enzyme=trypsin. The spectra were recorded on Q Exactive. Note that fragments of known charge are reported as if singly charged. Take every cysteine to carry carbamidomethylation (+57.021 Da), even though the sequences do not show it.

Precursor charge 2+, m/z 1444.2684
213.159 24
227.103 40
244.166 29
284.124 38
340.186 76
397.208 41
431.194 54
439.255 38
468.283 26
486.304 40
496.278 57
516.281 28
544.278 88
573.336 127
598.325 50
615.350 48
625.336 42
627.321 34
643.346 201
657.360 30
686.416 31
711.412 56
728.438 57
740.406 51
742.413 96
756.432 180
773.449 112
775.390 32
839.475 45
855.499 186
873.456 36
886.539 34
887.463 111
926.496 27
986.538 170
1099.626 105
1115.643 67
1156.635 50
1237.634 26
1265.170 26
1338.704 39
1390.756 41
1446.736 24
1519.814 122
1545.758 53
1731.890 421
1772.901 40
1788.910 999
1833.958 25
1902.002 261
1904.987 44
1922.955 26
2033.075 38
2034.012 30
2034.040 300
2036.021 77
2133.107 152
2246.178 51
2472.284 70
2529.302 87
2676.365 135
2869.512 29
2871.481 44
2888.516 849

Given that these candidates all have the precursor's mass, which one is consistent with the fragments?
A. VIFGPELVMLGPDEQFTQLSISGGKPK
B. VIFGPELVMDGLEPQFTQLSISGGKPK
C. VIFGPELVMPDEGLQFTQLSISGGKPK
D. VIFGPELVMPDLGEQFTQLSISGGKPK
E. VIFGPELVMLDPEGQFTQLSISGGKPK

A, i.e. VIFGPELVMLGPDEQFTQLSISGGKPK.

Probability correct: 0.99
What each peak is: 244.17 is y2 +PK, 486.30 is y5 +GGK, 573.34 is y6 +S, 686.42 is y7 +I, 773.45 is y8 +S, 886.54 is y9 +L, 1115.64 is y11 +TQ, 1390.76 is y13 +QF, 1519.81 is y14 +E, 1731.89 is y16 +PD, 1788.91 is y17 +G, 1902.00 is y18 +L, 213.16 is b2 +VI, 643.35 is b6, 756.43 is b7 +L, 855.50 is b8 +V, 986.54 is b9 +M, 1099.63 is b10 +L, 1156.64 is b11 +G, 1772.90 is b16, 625.34 is b6-H2O, 615.35 is a6, 728.44 is a7, 227.10 is int PE, 284.12 is int GPE, 340.19 is int PEL, 397.21 is int GPEL, 431.19 is int FGPE, 439.26 is int PELV